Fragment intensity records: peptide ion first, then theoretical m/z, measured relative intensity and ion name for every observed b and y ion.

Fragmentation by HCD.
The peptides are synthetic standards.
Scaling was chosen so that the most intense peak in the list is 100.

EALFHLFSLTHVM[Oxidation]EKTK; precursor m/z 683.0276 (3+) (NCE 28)
147.113	29	y1
201.087	67	b2
248.160	26	y2
314.171	46	b3
376.255	10	y3
444.734	35	y7++
461.239	3	b4
495.258	19	y8++
505.298	4	y4
551.800	5	y9++
595.316	26	y10++
598.298	26	b5
648.840	18	b11++
652.333	29	y5
668.850	60	y11++
698.375	5	b12++
711.382	22	b6
725.392	69	y12++
751.402	32	y6
771.892	5	b13++
793.922	100	y13++
858.451	20	b7
867.456	71	y14++
888.461	22	y7
900.461	15	b15++
923.998	31	y15++
950.985	18	b16++
989.508	13	y8
1058.567	5	b9
1159.615	10	b10
1336.693	5	y11

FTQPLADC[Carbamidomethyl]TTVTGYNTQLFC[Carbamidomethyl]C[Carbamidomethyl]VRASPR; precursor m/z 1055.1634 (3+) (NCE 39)
175.119	100	y1
249.123	16	b2
272.172	58	y2
359.204	25	y3
377.182	14	b3
430.241	51	y4
576.774	12	y9++
747.869	11	y12++
804.890	11	y13++
845.441	9	y7
886.422	17	y14++
914.933	42	y15++
965.457	47	y16++
1014.991	18	y17++
1065.515	30	y18++
1116.038	17	y19++
1135.509	53	b10
1152.540	10	y9
1196.054	57	y20++
1253.567	24	y21++
1289.086	27	y22++
1345.628	16	y23++
1394.154	20	y24++

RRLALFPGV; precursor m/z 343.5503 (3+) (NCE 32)
118.086	29	y1
157.108	3	b2++
213.650	3	b3++
249.169	23	b4++
272.160	6	y3
305.711	61	b5++
313.210	1	b2
379.245	100	b6++
427.772	24	b7++
456.282	25	b8++
497.331	7	b4
610.415	28	b5
757.483	18	b6

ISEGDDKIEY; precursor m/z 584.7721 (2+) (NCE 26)
182.081	88	y1
201.123	81	b2
311.124	14	y2
330.166	5	b3
373.172	1	b7++
387.187	3	b4
424.208	3	y3
429.714	2	b8++
484.714	9	y8++
494.235	23	b9++
502.214	5	b5
528.230	18	y9++
552.303	6	y4
617.241	4	b6
667.330	13	y5
745.336	23	b7
782.357	9	y6
839.378	61	y7
858.420	31	b8
968.421	74	y8
987.463	53	b9
1055.453	100	y9

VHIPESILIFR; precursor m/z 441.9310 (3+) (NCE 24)
175.119	5	y1
218.139	3	y3++
237.135	9	b2
274.681	11	y4++
288.661	1	b5++
322.187	30	y2
331.223	2	y5++
332.177	4	b6++
350.219	38	b3
388.719	2	b7++
435.271	76	y3
445.261	1	b8++
487.787	1	y8++
548.355	100	y4
576.314	8	b5
661.440	5	y5
663.346	39	b6
748.472	5	y6
776.430	25	b7
889.514	5	b8

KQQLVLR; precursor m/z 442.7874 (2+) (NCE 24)
175.119	24	y1
257.161	11	b2
288.203	14	y2
378.740	11	y6++
385.219	4	b3
387.271	16	y3
498.303	4	b4
500.355	27	y4
597.372	4	b5
628.414	91	y5
710.456	4	b6
756.473	100	y6

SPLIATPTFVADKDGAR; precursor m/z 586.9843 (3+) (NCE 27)
175.119	1	y1
185.092	19	b2
273.653	2	y5++
298.176	44	b3
303.178	8	y3
366.685	2	y7++
411.260	14	b4
416.220	2	y8++
418.204	2	y4
482.297	6	b5
489.754	3	y9++
540.278	3	y10++
546.299	6	y5
583.345	3	b6
588.804	78	y11++
639.328	50	y12++
661.326	6	y6
674.846	100	y13++
731.388	65	y14++
732.363	22	y7
781.445	1	b8
787.930	33	y15++
831.432	7	y8
836.457	1	y16++
928.514	2	b9
978.500	4	y9
1079.548	3	y10
1176.601	12	y11
1277.648	1	y12
1348.686	2	y13